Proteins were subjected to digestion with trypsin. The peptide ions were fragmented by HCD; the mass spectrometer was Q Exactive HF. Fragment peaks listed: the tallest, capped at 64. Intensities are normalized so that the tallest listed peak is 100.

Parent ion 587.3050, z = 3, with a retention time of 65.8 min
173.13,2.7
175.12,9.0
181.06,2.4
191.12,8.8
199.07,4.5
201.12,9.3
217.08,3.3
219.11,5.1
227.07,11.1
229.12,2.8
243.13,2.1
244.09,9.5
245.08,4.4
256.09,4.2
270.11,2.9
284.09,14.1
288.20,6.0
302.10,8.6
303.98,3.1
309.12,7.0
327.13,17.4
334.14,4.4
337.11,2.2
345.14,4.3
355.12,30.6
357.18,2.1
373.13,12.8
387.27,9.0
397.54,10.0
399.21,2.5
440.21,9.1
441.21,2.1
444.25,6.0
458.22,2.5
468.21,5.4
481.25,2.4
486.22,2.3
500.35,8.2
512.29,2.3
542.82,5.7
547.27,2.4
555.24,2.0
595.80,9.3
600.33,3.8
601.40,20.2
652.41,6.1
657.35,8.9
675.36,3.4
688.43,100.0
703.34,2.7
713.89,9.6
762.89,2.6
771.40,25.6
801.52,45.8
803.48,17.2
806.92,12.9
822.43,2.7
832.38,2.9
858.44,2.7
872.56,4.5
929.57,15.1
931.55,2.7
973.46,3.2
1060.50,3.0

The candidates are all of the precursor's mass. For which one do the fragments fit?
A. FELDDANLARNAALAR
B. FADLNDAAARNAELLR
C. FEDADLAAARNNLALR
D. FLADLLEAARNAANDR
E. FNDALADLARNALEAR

B

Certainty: 0.90
Fragment matches: 175.12 is y1 +R | 288.20 is y2 +L | 542.82 is y10++ | 600.33 is y11++ +D | 657.35 is y12++ +N | 713.89 is y13++ +L | 771.40 is y14++ +D | 806.92 is y15++ +A | 219.11 is b2 +FA | 334.14 is b3 +D | 762.89 is y14-NH3++ | 191.12 is a2
Likely interfering peptide: EDGAISTIVLR, charge 2, m/z 587.33; its peaks: 245.08 is b2 | 302.10 is b3 | 373.13 is b4 | 387.27 is y3 | 486.22 is b5 | 500.35 is y4 | 601.40 is y5 | 688.43 is y6 | 801.52 is y7 | 872.56 is y8 | 929.57 is y9